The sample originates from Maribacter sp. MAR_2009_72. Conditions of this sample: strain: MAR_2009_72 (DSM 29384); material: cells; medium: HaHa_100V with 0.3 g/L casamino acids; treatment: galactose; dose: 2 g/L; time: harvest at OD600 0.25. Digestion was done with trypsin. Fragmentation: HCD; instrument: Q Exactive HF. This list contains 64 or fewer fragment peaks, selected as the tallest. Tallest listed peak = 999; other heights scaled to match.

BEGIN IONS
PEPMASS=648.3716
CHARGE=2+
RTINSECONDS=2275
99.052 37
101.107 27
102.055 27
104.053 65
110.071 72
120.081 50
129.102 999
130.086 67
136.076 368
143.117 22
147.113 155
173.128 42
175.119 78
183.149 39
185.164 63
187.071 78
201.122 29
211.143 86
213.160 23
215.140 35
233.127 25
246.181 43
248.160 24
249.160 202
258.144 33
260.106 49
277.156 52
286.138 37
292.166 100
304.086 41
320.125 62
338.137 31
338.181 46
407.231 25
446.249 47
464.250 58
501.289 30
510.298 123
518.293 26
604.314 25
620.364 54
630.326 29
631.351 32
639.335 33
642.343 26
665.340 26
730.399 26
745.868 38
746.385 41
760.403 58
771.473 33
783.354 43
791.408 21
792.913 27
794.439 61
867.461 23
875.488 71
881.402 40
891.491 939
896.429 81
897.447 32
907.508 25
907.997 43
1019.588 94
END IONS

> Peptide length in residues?
Number of residues: 10.

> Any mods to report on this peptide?
No, none to report.

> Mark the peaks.
101.107	Imm-K
102.055	Imm-E
136.076	Imm-Y
175.119	y_1
249.160	a_2
277.156	b_2
446.249	y_7++
501.289	y_8-H2O++
510.298	y_8++
518.293	y_4
794.439	y_6
891.491	y_7
1019.588	y_8

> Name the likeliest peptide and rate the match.
LYKPYLETIR
Probability: 0.99

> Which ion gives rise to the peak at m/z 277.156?
mz=277.156; ion=b_2; description=the first 2 residues (LY), charge 1+

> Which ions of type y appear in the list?
y1, y4, y6, y7 and y8.

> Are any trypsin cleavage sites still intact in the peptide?
No missed sites.

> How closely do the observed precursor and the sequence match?
Using the theoretical m/z of 648.3715, one obtains an error of +0.1 ppm.